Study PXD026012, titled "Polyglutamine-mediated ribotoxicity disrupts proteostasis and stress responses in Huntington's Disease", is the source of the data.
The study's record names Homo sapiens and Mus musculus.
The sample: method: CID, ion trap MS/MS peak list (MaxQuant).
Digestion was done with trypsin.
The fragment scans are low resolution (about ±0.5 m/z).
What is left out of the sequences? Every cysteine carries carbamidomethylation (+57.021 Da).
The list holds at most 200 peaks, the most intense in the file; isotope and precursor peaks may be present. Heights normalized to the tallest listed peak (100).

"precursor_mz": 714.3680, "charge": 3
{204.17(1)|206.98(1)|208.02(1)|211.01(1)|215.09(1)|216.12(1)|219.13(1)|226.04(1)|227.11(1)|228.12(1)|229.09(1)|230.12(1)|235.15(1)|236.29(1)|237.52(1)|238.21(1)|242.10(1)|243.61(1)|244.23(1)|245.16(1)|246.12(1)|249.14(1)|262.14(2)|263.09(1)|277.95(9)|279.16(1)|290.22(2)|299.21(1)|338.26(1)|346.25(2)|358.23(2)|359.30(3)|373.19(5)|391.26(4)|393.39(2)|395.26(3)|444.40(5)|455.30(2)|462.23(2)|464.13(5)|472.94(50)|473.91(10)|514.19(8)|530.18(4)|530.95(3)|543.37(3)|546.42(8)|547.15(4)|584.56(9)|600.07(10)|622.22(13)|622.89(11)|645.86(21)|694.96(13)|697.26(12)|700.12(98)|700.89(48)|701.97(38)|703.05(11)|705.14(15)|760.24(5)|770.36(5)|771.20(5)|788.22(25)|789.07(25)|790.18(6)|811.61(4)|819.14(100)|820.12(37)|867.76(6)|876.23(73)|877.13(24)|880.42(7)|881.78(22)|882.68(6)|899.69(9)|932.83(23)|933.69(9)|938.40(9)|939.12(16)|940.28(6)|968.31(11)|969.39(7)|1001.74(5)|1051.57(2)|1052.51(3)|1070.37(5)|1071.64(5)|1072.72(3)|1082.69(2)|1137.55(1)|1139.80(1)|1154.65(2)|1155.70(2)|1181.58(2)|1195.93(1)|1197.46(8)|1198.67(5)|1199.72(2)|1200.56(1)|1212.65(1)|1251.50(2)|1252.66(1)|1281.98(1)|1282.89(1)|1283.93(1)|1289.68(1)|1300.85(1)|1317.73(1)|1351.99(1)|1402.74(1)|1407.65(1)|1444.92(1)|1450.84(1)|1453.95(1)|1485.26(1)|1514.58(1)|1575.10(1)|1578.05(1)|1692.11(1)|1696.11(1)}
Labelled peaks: 819.14 (y13++); 876.23 (y14++); 472.94 (y7++); 932.83 (y15++); 622.22 (y15+++); 968.31 (y16++); 277.95 (b2); 584.56 (y14+++); 546.42 (y13+++); 1197.46 (b10); 514.19 (y12+++); 770.36 (y12++); 373.19 (b3-H2O); 391.26 (b3); 530.18 (y8++)
Top hit: (carb)-YAINPHLTEDQRFPQLR
Conf.: 85%
Other candidates: anything else (15%)
PTMs: carbamylation on the N-terminus | Formula: C95H145N29O28 | Monoisotopic mass: 2140.0814 Da | Mass error: +0.4 ppm | Share of listed intensity explained: 35% | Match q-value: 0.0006 | Measured neutral mass: 2140.082 Da